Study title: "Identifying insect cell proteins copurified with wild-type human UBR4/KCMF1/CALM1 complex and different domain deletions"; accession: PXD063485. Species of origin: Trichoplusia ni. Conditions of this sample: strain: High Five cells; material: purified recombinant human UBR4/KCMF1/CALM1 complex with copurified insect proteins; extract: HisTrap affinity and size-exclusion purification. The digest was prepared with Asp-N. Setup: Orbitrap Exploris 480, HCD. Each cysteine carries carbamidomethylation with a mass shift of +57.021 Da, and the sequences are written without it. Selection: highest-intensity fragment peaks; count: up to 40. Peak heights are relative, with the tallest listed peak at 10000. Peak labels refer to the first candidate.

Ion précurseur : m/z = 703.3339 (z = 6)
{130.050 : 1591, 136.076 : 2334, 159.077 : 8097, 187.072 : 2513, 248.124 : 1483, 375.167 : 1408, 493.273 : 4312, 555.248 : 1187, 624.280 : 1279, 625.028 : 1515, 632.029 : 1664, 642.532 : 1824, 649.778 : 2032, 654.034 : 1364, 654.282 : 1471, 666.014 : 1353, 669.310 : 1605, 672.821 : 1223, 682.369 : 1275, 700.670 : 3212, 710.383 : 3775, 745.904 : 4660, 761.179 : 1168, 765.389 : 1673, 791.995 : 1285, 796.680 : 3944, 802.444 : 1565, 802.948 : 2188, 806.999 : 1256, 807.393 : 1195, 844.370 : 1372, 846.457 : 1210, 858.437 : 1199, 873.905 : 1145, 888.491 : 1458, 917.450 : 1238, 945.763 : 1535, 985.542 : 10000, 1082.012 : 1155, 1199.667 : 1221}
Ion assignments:
y2	248.12
y7	888.49
y8	985.54
y8++	493.27
y10	1199.67
y12++	710.38
y13++	745.90
y14++	802.44
y20+++	765.39
y24+++	917.45
b2	187.07
b20+++	796.68
y1-NH3	130.05
a2	159.08
imm. Y	136.08
y14++ M+1	802.95
Candidates, best first:
* DANDM(ox)FRKNEEVYGVHSTYDHSLAGYTLPLQRKDTQ: 90%
Modified residues: oxidation on M5
Chemical formula: C182H276N52O62S
Monoisotopic mass: 4213.9763 Da
Intensity explained: 60%
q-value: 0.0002
Measured neutral mass: 4213.960 Da